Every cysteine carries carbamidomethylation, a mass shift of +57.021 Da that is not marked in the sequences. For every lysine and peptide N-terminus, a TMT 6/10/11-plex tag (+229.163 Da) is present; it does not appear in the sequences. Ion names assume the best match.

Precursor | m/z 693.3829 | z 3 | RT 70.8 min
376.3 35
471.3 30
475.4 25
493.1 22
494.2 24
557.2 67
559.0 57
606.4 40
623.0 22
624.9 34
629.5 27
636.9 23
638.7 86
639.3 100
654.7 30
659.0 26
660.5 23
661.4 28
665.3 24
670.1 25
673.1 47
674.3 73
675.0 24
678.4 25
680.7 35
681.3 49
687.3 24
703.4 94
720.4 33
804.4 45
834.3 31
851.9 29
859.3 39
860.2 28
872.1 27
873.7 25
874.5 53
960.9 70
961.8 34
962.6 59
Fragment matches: 376.3 y1 +K; 475.4 y2 +V; 606.4 y3 +M; 703.4 y4 +P; 559.0 y7 2+ +E(na)YV; 720.4 y10 2+ +PPE; 804.4 y12 2+ +PA; 471.3 b2 +IQ; 962.6 b7; 557.2 b8 2+ +E(na); 638.7 b9 2+ +Y; 851.9 b13 2+; 687.3 precursor-H2O 3+
Best match: IQPAPPEEYVPMVK, carrying a sodium ion in place of a proton (+21.982 Da) at an undetermined site [90%]

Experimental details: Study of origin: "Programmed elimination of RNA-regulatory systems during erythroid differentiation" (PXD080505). The study covers Homo sapiens and Mus musculus. Sorted reticulocytes lysed in urea, reduced/alkylated, chloroform-methanol precipitated, Trypsin/LysC digested, TMT labeled, pooled, basic pH reversed-phase fractionated (12 fractions), nanoLC on Accucore C18, Orbitrap Lumos/Ascend with FAIMS in SPS-MS3 mode. The digesting enzyme was trypsin. Fragmented using CID. Fragments were measured at unit resolution, so match them within 0.5 m/z.